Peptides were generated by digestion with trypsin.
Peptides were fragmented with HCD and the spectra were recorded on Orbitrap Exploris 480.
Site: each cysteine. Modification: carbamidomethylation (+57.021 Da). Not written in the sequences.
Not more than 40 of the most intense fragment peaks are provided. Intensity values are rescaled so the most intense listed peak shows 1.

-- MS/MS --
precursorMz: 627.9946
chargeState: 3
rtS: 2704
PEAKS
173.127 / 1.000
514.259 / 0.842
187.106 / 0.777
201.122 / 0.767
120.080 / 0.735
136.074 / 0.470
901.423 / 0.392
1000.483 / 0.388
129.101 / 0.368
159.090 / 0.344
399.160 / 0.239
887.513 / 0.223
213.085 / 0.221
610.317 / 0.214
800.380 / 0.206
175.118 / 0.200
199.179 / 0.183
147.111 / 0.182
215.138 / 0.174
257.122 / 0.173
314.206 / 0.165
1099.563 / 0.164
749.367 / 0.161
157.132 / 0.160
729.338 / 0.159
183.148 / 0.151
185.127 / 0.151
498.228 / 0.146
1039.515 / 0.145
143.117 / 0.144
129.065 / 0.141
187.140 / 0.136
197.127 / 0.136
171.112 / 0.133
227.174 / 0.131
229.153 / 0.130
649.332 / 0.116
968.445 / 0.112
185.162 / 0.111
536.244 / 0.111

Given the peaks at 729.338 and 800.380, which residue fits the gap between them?
The spacing comes out at 71.042. That corresponds to alanine (A), residue mass 71.037.

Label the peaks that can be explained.
imm. W = 159.090, a2 = 173.127, y1 = 175.118, b2 = 201.122, b3 = 314.206, y6 = 729.338, y13++ = 749.367, y7 = 800.380, y8 = 901.423, y9 = 1000.483, y10 = 1099.563

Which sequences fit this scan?
1. SLIAPDWVVTAGHCISR: almost certain

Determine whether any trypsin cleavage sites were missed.
None.

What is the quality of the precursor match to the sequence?
The calculated m/z equals 627.9928; accordingly, the error equals +2.8 ppm.

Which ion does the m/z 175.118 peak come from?
m/z: 175.118 | Ion: y1 | Description: the last residue (R), charge 1+

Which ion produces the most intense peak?
It is a2 at m/z 173.127: the first 2 residues (SL), charge 1+, minus CO.